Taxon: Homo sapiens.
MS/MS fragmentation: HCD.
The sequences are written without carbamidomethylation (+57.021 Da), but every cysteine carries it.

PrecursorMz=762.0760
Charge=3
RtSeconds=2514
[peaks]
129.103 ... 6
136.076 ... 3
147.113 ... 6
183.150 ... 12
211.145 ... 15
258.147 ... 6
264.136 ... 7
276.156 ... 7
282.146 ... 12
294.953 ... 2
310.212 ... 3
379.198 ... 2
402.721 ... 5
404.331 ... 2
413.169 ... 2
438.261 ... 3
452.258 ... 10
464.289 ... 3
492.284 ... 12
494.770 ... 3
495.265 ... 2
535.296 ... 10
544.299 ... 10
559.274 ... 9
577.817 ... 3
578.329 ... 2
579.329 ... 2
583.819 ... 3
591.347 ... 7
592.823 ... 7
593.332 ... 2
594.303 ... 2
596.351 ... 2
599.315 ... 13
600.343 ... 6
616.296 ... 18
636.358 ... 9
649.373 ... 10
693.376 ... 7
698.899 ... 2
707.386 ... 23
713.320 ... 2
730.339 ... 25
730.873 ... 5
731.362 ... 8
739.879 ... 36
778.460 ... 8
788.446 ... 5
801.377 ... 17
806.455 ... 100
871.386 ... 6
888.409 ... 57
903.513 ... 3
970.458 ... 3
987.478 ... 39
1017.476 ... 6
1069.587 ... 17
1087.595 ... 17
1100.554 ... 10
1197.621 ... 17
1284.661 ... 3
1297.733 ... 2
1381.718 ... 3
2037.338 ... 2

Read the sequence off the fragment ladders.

The 3+ precursor ion, m/z 762.0760, has neutral mass 2283.206 Da.

Starting from water plus a proton (19.018), the y series reads from the C-terminus:
y1 147.113: +128.095 = K
y2 276.156: +129.043 = E
y? 559.274: +283.118 = perhaps P + W (order unknown)
y? 616.296: +57.022 = G
y? 730.339: +114.043 = N
y? 801.377: +71.038 = A
y? 888.409: +87.032 = S
y? 987.478: +99.069 = V
y? 1100.554: +113.076 = L/I
y? 1197.621: +97.067 = P
y? 1284.661: +87.040 = S
MH+ exceeds the last y ion by 999.55, corresponding to a gap, left open

b series read N-terminus first; origin at a proton (1.007):
b? 579.329: +578.322 = a gap, left open
b? 707.386: +128.057 = Q
b? 806.455: +99.069 = V
b? 903.513: +97.058 = P
b? 1087.595: +184.082 = perhaps P + S (order unknown)
b? 1297.733: +210.138 = perhaps L/I + P (order unknown)

From b 903.513, y 1284.661 and the neutral mass: 97.05 = P

Sequence with mass gaps: [gap 578.322]QVPPSPLVSANG[gap 283.118]EK. Read L as L or I.

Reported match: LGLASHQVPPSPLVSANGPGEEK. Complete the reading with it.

LGLASH accounts for the 578.322 gap (calc. 578.318).
PGE accounts for the 283.118 gap (calc. 283.117).
The peptide's calculated mass is 2283.186 Da.

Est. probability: 99%
Peaks accounted for: 129.10: y1-H2O, 147.11: y1, 183.15: internal-PL-CO, 211.15: internal-PL, 258.15: y2-H2O, 264.14: internal-PPS-H2O, 276.16: y2, 282.15: internal-PPS, 310.21: internal-PLV, 379.20: internal-PPSP, 413.17: internal-PGEE, 452.26: b9++, 492.28: internal-PPSPL, 535.30: b11-H2O++, 544.30: b11++, 559.27: y5, 579.33: b6, 583.82: b12-H2O++, 592.82: b12++, 599.32: y12++, 616.30: y6, 649.37: b13++, 698.90: b14++, 707.39: b7, 713.32: y7-NH3, 730.34: y7, 730.87: y15-H2O++, 731.36: y15-NH3++, 739.88: y15++, 778.46: a8, 788.45: b8-H2O, 801.38: y8, 806.46: b8, 871.39: y9-NH3, 888.41: y9, 903.51: b9, 970.46: y10-NH3, 987.48: y10, 1069.59: b11-H2O, 1087.60: b11, 1100.55: y11, 1197.62: y12, 1284.66: y13, 1297.73: b13